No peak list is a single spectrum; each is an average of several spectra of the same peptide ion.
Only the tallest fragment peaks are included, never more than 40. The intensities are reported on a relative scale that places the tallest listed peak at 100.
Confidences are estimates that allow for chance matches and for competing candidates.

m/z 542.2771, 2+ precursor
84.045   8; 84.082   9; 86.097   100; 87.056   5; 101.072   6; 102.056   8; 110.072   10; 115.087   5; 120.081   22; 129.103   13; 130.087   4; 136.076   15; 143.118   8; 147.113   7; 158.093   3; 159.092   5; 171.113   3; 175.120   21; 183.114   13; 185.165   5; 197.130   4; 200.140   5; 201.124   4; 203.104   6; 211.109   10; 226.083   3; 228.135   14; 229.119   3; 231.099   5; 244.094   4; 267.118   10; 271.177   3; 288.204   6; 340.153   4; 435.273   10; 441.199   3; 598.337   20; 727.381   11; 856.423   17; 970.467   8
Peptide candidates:
  LNEEYFLR (prob. 99%)
Mods: none
Molecular formula: C50H74N12O15
Monoisotopic mass: 1082.5397 Da
Matched intensity: 71%
Backbone bonds with an ion: 7 of 7
Protein: tRNA 2-selenouridine synthase (selU, P33667)
Organism: Escherichia coli
Order taken from the database: none
Peak assignments: 86.097 [imm L/I], 120.081 [imm F], 175.120 [y1], 598.337 [y4], 856.423 [y6], 136.076 [imm Y], 228.135 [b2], 727.381 [y5], 435.273 [y3], 211.109 [b2-NH3], 970.467 [y7], 84.045 [imm E-H2O], 102.056 [imm E], 288.204 [y2], 200.140 [a2], 87.056 [imm N], 244.094 [int. NE], 340.153 [b3-NH3], 271.177 [y2-NH3], 158.093 [y1-NH3], 226.083 [int. NE-H2O]

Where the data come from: Biological source: Escherichia coli. MS/MS fragmentation: HCD.